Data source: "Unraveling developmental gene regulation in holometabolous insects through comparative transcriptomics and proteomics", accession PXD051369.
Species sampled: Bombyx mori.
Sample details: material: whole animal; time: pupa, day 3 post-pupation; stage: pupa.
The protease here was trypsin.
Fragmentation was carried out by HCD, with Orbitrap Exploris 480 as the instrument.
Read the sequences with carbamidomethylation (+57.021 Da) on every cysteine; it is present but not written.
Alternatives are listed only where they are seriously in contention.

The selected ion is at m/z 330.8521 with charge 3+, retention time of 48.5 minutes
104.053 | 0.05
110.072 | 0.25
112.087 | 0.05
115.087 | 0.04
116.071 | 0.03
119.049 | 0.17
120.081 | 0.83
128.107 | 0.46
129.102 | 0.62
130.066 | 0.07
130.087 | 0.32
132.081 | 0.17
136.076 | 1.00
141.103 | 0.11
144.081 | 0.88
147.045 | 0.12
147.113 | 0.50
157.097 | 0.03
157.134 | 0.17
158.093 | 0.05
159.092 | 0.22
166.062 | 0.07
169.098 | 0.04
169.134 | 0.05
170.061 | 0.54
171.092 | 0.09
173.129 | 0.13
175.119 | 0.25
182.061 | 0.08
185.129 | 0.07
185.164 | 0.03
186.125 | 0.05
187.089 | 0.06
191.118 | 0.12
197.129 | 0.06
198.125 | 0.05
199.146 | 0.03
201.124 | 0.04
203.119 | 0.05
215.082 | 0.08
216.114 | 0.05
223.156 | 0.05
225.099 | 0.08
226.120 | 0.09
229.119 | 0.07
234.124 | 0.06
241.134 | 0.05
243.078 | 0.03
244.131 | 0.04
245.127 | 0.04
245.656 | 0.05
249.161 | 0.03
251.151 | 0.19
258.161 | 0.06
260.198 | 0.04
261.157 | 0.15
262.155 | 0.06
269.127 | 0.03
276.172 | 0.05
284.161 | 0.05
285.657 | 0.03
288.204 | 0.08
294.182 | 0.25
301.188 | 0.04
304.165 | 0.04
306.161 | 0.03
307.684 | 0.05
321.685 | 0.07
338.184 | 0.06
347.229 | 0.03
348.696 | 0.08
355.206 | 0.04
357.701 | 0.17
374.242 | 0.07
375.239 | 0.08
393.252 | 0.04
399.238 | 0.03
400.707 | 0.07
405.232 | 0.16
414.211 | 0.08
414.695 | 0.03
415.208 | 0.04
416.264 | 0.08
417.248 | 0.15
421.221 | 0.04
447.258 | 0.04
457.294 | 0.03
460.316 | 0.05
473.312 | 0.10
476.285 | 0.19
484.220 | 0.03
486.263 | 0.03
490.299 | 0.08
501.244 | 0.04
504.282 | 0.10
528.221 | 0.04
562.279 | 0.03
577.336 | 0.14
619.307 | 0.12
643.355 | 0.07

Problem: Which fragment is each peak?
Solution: y1 +K 147.11, y2 +F 294.18, y3 +V 393.25, y3 2+ 197.13, y4 +P 490.30, y4 2+ 245.66, y5 +S 577.34, y6 2+ +H 357.70, b3 +YLH 414.21, b4 +S 501.24, y1-H2O 129.10, y1-NH3 130.09, y2-H2O 276.17, y3-H2O 375.24, y6-H2O 2+ 348.70, a2 249.16, internal-SPV 284.16, internal-LHS 338.18, internal-HSPV 421.22, H immonium 110.07, F immonium 120.08, Y immonium 136.08

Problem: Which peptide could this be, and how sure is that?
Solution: YLHSPVFK
Confidence in the match: secure, 99%

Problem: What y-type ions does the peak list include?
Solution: y1, y2, y3, y4, y5 and y6.

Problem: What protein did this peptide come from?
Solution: GB1/RHD3-type G domain-containing protein (101742225, A0A8R1WMJ9), residues 63 to 70.